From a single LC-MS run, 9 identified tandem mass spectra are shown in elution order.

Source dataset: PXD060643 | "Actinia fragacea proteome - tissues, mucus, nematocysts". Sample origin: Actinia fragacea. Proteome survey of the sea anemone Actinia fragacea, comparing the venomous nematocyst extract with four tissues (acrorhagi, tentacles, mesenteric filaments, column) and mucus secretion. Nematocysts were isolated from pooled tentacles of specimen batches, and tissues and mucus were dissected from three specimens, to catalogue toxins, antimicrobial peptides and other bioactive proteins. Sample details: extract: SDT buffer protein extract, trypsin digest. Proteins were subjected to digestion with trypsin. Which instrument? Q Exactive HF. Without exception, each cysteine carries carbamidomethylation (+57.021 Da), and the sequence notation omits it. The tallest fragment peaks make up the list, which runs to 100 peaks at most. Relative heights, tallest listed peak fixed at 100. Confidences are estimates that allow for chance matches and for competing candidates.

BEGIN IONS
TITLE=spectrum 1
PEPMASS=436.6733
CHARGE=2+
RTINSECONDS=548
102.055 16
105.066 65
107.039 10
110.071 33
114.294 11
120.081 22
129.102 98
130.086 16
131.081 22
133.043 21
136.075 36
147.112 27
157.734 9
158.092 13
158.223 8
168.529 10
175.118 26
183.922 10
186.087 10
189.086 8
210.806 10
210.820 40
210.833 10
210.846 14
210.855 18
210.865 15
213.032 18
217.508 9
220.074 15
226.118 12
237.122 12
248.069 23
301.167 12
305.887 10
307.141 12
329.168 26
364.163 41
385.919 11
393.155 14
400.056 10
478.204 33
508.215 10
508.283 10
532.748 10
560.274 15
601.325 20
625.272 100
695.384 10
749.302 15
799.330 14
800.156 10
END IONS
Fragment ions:
imm. F 120.081
y1-H2O 129.102
y1-NH3 130.086
imm. C(cam) 133.043
y1 147.112
a2 220.074
b2 248.069
y3 364.163
y6²⁺ 393.155
y4 478.204
y5 625.272
Rank 1: SCFNCGK
Chance of being right: 0.98

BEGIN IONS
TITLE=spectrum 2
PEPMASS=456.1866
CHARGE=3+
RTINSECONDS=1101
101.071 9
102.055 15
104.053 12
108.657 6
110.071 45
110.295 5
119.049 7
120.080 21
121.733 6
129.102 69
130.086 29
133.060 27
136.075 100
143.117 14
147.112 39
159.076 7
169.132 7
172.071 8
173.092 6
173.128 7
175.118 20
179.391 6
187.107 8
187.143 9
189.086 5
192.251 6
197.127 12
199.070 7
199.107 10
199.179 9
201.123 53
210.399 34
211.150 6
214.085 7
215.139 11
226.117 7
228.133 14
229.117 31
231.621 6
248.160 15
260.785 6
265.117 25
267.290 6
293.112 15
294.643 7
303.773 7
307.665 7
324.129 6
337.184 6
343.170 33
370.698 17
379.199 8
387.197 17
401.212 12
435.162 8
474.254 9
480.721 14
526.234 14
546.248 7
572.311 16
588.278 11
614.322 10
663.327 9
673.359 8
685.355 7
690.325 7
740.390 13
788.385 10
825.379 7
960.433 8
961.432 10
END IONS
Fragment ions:
imm. E 102.055
imm. M 104.053
imm. H 110.071
y1-H2O 129.102
y1-NH3 130.086
y1 147.112
y2 248.160
y3 379.199
y4 526.234
y9²⁺ 546.248
y7 825.379
Rank 1: DCEHADIM[Oxidation]MTK
Chance of being right: 0.95
Also possible: DCEHADIMM[Oxidation]TK (confidence 0.05)
Same sequence; the site is what is uncertain.
Another precursor seems to contribute: YELGDDTGKPDR [z=3] - y1 175.118, b2 293.112, y3 387.197, y5 572.311, y6 673.359, y7 788.385, y9 960.433

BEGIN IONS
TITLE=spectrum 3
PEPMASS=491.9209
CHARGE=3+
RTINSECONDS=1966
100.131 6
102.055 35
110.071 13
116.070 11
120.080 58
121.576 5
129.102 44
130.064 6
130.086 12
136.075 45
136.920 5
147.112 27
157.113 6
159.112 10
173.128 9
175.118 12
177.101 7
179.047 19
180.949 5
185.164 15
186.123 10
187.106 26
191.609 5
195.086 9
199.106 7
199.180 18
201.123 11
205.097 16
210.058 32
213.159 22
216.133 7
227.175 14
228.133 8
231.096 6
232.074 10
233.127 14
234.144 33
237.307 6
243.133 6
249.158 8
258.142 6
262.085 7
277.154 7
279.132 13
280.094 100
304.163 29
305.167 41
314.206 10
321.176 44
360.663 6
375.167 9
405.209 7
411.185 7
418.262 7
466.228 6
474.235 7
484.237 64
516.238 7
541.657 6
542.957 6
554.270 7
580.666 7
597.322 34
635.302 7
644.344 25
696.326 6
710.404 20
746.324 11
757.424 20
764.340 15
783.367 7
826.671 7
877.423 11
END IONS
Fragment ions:
imm. E 102.055
imm. F 120.080
y1-H2O 129.102
y1-NH3 130.086
imm. Y 136.075
y1 147.112
y2-H2O 216.133
y2 234.144
y3 321.176
b3 405.209
y4-H2O 466.228
y4 484.237
b4-H2O 516.238
y5 597.322
b5 635.302
y6 710.404
b6-H2O 746.324
b6 764.340
b7 877.423
Rank 1: FKEETELLYSSK
Chance of being right: 0.99

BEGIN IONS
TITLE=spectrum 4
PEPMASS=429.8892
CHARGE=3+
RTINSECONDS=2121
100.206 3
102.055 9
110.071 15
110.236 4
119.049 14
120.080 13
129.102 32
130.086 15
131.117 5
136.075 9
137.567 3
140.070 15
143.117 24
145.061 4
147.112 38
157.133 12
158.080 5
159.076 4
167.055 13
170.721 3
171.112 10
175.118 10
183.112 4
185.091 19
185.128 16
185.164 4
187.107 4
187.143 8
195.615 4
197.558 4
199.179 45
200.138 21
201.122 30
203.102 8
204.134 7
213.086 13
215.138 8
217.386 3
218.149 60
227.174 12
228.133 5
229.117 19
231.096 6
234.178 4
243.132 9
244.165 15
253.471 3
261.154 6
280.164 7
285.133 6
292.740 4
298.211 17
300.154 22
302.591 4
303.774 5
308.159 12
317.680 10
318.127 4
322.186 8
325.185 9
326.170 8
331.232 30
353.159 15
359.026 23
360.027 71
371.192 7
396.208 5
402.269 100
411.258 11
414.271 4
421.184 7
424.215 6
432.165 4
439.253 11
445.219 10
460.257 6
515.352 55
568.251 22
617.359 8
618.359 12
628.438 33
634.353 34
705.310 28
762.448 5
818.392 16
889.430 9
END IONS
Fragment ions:
imm. H 110.071
imm. F 120.080
y1-H2O 129.102
y1-NH3 130.086
a2 143.117
y1 147.112
b2 171.112
y2 261.154
y5²⁺ 353.159
y3 421.184
p-NH3³⁺ 424.215
y7²⁺ 445.219
y4 568.251
y5 705.310
y6 818.392
y7 889.430
Rank 1: VADLAIHFCNK
Chance of being right: 0.99

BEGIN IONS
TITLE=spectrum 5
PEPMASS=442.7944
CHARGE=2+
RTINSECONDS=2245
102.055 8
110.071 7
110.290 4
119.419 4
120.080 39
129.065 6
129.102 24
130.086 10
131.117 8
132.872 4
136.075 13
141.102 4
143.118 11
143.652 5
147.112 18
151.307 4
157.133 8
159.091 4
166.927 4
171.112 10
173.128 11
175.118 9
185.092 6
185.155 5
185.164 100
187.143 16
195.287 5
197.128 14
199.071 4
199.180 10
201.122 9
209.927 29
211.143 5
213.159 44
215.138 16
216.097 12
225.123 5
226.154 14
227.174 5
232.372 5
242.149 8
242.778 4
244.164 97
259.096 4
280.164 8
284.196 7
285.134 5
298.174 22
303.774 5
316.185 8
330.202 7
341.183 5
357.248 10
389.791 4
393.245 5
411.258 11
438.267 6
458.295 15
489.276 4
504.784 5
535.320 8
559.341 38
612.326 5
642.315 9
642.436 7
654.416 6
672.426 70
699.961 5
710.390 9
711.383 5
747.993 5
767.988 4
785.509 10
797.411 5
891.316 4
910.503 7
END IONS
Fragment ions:
y1-H2O 129.102
y1-NH3 130.086
y1 147.112
a2 185.164
int. IT-CO 187.143
int. IT-H2O 197.128
int. LI-CO 199.180
int. LP 211.143
b2 213.159
int. IT 215.138
y2-H2O 226.154
int. LI 227.174
y2 244.164
int. ITT-H2O 298.174
int. ITT 316.185
y3 357.248
y4 458.295
y5 559.341
y6-H2O 654.416
y6 672.426
y7 785.509
Rank 1: VLITTLPK
Chance of being right: 0.99

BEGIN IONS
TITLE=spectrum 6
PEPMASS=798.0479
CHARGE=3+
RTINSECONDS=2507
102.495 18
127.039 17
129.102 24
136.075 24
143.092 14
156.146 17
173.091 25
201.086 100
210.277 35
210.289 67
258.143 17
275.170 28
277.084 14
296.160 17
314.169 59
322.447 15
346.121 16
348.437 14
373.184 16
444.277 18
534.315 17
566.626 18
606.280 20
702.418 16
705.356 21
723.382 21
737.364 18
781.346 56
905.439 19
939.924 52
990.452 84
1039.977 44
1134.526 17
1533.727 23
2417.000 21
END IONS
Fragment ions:
y1-H2O 129.102
imm. Y 136.075
a2 173.091
b2 201.086
y2-NH3 258.143
y2 275.170
b3-H2O 296.160
b3 314.169
int. SEE 346.121
y5 606.280
y6 705.356
y16²⁺ 939.924
y17²⁺ 990.452
y18²⁺ 1039.977
y9 1134.526
y13 1533.727
Rank 1: EAIVTSEEVGKDYEHVEAMQK
Chance of being right: 0.90

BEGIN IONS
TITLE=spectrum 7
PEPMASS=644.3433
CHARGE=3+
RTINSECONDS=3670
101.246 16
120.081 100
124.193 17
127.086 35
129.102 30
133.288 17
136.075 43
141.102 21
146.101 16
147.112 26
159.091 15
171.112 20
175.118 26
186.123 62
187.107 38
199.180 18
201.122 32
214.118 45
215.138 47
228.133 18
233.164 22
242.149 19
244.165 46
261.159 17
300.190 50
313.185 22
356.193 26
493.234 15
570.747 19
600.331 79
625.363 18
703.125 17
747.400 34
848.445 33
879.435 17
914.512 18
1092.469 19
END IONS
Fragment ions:
imm. F 120.081
y1-H2O 129.102
y1 147.112
a2 186.123
b2 214.118
int. VAA 242.149
int. AAVA 313.185
b4 356.193
y5 600.331
b7 625.363
y6 747.400
y7 848.445
Rank 1: NVAAVAVETDITFPQVEK
Chance of being right: 0.90

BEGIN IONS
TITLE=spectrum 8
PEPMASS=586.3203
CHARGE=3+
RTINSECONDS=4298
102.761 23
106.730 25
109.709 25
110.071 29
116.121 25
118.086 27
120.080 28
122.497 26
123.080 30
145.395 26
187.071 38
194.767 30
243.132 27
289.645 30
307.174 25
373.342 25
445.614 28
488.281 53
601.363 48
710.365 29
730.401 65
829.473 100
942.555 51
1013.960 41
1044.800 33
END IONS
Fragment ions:
b2 187.071
int. EL 243.132
y4 488.281
y5 601.363
y6 730.401
y7 829.473
y8 942.555
Rank 1: GELSSQNVLVELEAIR
Chance of being right: 0.90

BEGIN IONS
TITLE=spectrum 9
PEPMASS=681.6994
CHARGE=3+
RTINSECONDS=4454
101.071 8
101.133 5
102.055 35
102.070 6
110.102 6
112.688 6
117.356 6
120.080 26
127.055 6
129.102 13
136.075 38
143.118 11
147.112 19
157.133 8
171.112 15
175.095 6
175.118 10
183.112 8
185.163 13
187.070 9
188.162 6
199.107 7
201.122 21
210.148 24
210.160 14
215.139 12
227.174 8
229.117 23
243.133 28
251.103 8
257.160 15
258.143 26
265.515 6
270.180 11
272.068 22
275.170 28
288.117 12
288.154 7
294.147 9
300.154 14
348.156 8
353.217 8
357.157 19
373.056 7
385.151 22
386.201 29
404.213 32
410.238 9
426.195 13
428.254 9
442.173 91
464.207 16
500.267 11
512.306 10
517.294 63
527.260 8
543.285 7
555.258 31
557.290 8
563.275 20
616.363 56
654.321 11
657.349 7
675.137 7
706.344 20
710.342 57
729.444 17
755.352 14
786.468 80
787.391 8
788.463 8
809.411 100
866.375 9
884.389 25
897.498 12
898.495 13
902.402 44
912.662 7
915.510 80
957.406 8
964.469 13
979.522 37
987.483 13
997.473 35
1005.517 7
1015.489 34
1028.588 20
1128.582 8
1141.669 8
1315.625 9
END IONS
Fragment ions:
imm. Q 101.071
imm. E 102.055
y1-H2O 129.102
a2 143.118
y1 147.112
b2 171.112
int. TV-H2O 183.112
int. EG 187.070
int. TV 201.122
int. EL-CO 215.139
int. LI 227.174
int. VE 229.117
int. EL 243.133
y2-H2O 257.160
y2-NH3 258.143
int. GLV 270.180
y2 275.170
int. IEG 300.154
y3-H2O 386.201
y3 404.213
b5-H2O 410.238
y4-NH3 500.267
y4 517.294
b6 557.290
y5 616.363
y6 729.444
b8-H2O 755.352
y7 786.468
b9-H2O 884.389
y8-H2O 897.498
y8-H2O iso1 898.495
b9 902.402
y8 915.510
b10-H2O 997.473
b10 1015.489
y9 1028.588
b11 1128.582
y10 1141.669
Rank 1: LGGTVEDTELIEGLVLEQK
Chance of being right: 0.99